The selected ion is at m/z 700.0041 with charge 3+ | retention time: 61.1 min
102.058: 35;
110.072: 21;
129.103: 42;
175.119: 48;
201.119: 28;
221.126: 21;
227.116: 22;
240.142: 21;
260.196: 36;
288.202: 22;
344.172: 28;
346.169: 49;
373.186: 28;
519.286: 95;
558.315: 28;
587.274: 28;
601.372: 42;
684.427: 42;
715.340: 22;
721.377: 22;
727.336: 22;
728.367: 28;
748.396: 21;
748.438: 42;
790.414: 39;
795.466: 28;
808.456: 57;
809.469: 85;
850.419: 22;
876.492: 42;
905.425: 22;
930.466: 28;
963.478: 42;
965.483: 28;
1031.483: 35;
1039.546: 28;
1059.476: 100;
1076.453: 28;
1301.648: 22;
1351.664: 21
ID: SDLDRQSQEYQM(+15.99)LLDIK, 0.90
PTMs: oxidation on M12
Theoretical neutral mass: 2097.0048 Da
Mass error: -6.8 ppm
Backbone bonds with an ion: 6 of 16
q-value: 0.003
Observed mass: 2096.990 Da
Residues the ladder does not order: S1-R5, S7-E9, M12-D15, I16-K17
Fragment matches: 260.20 (y2); 748.44 (y6); 876.49 (y7); 1039.55 (y8); 587.27 (b5); 715.34 (b6); 1059.48 (b9); 129.10 (y1-18); 1031.48 (a9)

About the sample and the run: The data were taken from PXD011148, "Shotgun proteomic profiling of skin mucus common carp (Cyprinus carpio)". The sample derives from Cyprinus carpio. The sample: material: skin mucus; treatment: Ichthyophthirius multifiliis exposure by cohabitation; time: 1 day post-exposure; group: exposed 1 day. Digestion protease: trypsin. Data were collected on TripleTOF 5600.